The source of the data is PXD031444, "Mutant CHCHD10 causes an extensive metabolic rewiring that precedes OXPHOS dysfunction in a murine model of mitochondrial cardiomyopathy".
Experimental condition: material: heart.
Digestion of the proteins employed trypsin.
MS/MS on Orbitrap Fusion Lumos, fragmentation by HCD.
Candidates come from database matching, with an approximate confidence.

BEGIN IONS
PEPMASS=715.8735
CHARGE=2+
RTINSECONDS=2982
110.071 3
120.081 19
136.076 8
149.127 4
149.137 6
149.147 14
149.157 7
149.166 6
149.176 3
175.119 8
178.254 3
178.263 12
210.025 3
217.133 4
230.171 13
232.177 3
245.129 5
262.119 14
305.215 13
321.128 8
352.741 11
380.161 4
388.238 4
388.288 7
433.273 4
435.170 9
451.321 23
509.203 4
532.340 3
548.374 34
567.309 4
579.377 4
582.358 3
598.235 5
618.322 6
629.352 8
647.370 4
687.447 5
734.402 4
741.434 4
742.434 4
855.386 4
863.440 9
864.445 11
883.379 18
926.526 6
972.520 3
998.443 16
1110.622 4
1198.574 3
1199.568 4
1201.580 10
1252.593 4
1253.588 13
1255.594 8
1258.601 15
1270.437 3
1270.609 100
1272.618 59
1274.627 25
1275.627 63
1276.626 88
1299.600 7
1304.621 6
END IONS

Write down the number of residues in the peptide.
The peptide has 8 residues.

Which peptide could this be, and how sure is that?
[Acetyl]-MFNYERPK[TMTpro] [99%]

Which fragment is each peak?
imm. F (120.081), imm. Y (136.076), cleaved tag (305.215), b2+ (321.128), b3+ (435.170), y1+ (451.321), y2+ (548.374), b4+ (598.235), y7++ (629.352), y3-NH3+ (687.447), a6+ (855.386), b6+ (883.379), y6+ (1110.622)

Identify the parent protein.
Myotilin (Myot, Q9JIF9), residues 1 to 8.

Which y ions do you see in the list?
y1, y2, y6 and y7.

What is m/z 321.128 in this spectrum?
The signal at m/z 321.128 is annotated b2+: the first 2 residues (MF), charge 1+.